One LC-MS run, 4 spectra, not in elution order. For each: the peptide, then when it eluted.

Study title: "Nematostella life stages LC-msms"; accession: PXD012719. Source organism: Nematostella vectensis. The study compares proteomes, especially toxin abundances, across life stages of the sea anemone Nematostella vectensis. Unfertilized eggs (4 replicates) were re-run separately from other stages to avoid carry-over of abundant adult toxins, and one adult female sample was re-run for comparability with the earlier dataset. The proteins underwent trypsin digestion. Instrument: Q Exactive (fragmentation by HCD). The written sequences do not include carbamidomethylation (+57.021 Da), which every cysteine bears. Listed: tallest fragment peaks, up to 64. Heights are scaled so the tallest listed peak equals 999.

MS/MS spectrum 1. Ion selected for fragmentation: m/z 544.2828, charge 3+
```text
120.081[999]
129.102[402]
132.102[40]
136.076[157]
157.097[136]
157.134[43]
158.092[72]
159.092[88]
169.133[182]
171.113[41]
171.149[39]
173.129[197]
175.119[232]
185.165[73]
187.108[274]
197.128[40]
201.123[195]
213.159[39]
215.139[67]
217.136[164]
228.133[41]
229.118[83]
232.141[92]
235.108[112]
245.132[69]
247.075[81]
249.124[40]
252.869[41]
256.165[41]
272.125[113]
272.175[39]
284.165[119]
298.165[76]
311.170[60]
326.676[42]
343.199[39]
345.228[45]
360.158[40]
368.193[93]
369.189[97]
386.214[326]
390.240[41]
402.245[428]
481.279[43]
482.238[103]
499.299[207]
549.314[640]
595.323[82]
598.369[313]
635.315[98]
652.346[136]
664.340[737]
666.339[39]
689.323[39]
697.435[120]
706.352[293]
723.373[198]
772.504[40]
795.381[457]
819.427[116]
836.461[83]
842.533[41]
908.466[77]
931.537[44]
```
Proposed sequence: NPVGNIGALMDFGLGR (prob. 99%)
Peak labels:
imm(F) 120.081
y1-NH3 158.092
int(PV-CO) 169.133
int(IG) 171.113
y1 175.119
int(PV) 197.128
int(LM-CO) 217.136
int(NI) 228.133
y2 232.141
int(LM) 245.132
int(MD) 247.075
b3 311.170
y3 345.228
int(LMD) 360.158
b4 368.193
y4 402.245
int(PVGNI) 481.279
b5 482.238
y5 549.314
b6 595.323
b7-NH3 635.315
b7 652.346
y6 664.340
b8-NH3 706.352
b8 723.373
y7 795.381
b9-NH3 819.427
b9 836.461
y8 908.466
Probably co-isolated: GVVGDVVASFVVLPNR, charge 3, m/z 543.31; its peaks: b2 157.097, b3 256.165, y3 386.214, y4 499.299, y5 598.369, y6 697.435, y8 931.537
Elution time: 126.2 minutes

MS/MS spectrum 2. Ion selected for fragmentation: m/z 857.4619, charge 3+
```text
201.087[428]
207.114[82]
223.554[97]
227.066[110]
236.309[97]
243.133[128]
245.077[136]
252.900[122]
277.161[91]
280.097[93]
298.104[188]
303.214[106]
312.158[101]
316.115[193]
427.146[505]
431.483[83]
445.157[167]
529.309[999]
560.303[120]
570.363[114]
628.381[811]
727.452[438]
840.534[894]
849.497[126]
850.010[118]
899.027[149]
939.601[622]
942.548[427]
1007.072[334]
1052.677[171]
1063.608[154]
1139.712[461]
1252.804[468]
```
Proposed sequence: EDAELESVMNSILSLVLVVPEKR (prob. 99%)
Peak labels:
int(AE) 201.087
b2-H2O 227.066
int(EL) 243.133
b2 245.077
b3-H2O 298.104
y2 303.214
b3 316.115
b4-H2O 427.146
b4 445.157
y4 529.309
y10++ 570.363
y5 628.381
y6 727.452
y7 840.534
y15++ 849.497
y16++ 899.027
y8 939.601
y17++ 942.548
y18++ 1007.072
y9 1052.677
y19++ 1063.608
y10 1139.712
y11 1252.804
Elution time: 172.9 minutes

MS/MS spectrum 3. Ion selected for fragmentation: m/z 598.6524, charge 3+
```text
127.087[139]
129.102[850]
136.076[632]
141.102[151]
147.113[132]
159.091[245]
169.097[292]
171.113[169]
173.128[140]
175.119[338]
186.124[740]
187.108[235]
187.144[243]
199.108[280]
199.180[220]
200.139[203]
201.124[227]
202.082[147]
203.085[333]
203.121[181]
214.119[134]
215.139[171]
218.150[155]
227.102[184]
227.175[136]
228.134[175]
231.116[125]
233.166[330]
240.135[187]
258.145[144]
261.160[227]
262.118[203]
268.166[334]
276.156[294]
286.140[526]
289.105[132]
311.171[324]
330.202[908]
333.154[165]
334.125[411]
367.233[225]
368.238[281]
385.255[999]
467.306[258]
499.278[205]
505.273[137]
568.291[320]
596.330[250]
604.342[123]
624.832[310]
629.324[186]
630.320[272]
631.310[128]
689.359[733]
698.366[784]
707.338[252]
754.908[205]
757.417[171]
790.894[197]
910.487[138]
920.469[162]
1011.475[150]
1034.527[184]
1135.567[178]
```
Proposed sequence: GDLLFLTNYKEDPIR (prob. 99%)
Peak labels:
imm(Y) 136.076
y1 175.119
a3 258.145
b3 286.140
y3 385.255
y9++ 568.291
y10++ 624.832
y5 629.324
y11-H2O++ 689.359
y11++ 698.366
y12++ 754.908
y6 757.417
y8 1034.527
y9 1135.567
Elution time: 99.0 minutes

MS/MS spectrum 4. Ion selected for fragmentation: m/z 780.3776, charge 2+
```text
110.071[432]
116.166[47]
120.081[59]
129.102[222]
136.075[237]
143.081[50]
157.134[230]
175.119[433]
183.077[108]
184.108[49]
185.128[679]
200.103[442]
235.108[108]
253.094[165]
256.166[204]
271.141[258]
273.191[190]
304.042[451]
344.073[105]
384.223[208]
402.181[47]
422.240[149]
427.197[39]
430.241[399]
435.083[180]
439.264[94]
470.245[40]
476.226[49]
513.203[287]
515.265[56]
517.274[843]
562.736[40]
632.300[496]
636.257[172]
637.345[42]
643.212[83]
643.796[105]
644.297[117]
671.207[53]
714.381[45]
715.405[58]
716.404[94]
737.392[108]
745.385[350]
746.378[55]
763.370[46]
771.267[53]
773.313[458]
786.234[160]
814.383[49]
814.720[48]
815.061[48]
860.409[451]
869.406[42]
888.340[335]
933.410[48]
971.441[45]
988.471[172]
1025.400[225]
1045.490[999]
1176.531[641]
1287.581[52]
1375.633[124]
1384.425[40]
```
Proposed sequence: LAAQMGQDIDSPSAR (prob. 99%)
Peak labels:
int(AA) 143.081
a2 157.134
y1 175.119
b2 185.128
int(AQ) 200.103
b3 256.166
int(AAQ) 271.141
b4 384.223
int(AAQM) 402.181
y4 430.241
b5 515.265
y5 517.274
y6 632.300
y12-H2O++ 643.796
y12-H2O++ isotope 644.297
y7 745.385
y8 860.409
y9-NH3 971.441
y9 988.471
y10 1045.490
y11 1176.531
y13 1375.633
Elution time: 59.7 minutes